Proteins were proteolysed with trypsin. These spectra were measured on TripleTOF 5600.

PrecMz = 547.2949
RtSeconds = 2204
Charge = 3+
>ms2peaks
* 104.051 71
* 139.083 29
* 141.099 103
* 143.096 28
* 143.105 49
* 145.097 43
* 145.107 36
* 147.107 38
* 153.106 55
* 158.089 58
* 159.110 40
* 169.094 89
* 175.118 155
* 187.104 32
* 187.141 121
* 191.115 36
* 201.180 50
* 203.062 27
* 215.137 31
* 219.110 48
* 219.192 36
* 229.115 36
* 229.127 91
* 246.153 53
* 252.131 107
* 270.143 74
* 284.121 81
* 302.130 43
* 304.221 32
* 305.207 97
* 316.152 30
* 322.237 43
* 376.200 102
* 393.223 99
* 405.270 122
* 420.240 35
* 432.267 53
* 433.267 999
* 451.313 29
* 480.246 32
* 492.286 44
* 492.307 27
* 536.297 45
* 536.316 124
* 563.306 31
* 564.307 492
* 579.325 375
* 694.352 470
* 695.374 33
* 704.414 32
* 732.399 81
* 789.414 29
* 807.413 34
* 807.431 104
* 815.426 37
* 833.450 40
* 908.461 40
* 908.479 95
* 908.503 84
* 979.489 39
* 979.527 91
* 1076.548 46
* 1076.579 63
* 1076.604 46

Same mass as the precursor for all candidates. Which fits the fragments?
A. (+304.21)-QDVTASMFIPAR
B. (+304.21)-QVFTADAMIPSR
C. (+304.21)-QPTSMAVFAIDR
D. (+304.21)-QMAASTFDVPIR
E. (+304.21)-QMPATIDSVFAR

(+304.21)-QMPATIDSVFAR, option E. Ion types: b and y; matched: 3 for A, 2 for B, 2 for C, 4 for D and 14 for E.

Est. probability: 99%
Peaks accounted for: 175.118 = y1+, 246.153 = y2+, 393.223 = y3+, 492.286 = y4+, 579.325 = y5+, 694.352 = y6+, 807.431 = y7+, 908.479 = y8+, 979.527 = y9+, 1076.579 = y10+, 433.267 = b1+, 564.307 = b2+, 732.399 = b4+, 833.450 = b5+, 158.089 = y1-NH3+, 229.127 = y2-NH3+, 376.200 = y3-NH3+, 789.414 = y7-H2O+, 815.426 = b5-H2O+, 405.270 = a1+, 536.316 = a2+, 191.115 = internal FA-CO, 215.137 = internal TI, 219.110 = internal FA, 229.115 = internal ID, 252.131 = internal PAT-H2O, 270.143 = internal PAT, 284.121 = internal DSV-H2O, 302.130 = internal DSV, 104.051 = imm. M